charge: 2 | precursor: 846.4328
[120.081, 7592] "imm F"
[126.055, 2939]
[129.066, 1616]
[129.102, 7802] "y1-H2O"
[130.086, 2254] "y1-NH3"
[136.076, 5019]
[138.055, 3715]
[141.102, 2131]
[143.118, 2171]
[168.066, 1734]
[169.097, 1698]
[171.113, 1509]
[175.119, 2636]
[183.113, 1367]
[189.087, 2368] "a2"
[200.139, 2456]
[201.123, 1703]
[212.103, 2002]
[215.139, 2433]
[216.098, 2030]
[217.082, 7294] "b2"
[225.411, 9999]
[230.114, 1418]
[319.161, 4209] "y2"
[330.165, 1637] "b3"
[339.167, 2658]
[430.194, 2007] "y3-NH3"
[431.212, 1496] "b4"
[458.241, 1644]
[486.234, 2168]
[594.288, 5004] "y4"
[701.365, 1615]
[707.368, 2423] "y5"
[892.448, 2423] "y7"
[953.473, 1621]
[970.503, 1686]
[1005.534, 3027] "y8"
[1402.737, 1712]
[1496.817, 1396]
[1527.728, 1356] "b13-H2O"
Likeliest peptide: SELTQQLNALFQD[+57.0215]K
Est. probability: 75%
Next best: none
Measured neutral mass: 1690.851 Da

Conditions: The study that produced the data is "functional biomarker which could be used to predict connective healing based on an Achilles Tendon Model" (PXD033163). The sample derives from Homo sapiens. Sample details: material: Achilles tendon biopsy; clinical group: acute Achilles tendon rupture; method: C18 nanoLC, Q Exactive HF, data-dependent HCD. Digest: trypsin. Fragmentation was done with HCD.